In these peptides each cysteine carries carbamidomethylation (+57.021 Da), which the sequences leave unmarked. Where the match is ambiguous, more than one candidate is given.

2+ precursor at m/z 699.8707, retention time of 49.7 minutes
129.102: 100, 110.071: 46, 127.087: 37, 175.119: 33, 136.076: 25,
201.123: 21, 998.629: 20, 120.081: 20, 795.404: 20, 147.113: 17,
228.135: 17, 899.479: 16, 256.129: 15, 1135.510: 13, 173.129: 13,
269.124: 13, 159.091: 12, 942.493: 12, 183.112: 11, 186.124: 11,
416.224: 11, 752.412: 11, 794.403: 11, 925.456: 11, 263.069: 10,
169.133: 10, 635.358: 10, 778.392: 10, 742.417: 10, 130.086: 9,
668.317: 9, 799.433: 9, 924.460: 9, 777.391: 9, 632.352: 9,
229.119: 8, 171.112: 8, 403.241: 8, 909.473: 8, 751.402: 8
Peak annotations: 120.081 imm(F) | 129.102 y1-H2O+ | 130.086 y1-NH3+ | 136.076 imm(Y) | 147.113 y1+ | 201.123 a2+ | 229.119 b2+ | 799.433 y6+
Leading candidate: LDGSNLVFYKDK
Posterior probability: 90%
Also possible: -
Modified residues: none
Explained intensity: 32%
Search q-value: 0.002
From protein: Uncharacterized protein (DPMN_018825, A0A9D4NHA9)
Position in protein: 24-35
Species: Dreissena polymorpha

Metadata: The sample analysed here came from Dreissena polymorpha. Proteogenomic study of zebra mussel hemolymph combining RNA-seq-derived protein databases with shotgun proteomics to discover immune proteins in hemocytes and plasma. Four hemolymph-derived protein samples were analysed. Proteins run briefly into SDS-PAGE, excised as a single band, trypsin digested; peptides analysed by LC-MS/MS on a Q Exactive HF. The peptides come from proteins digested with trypsin.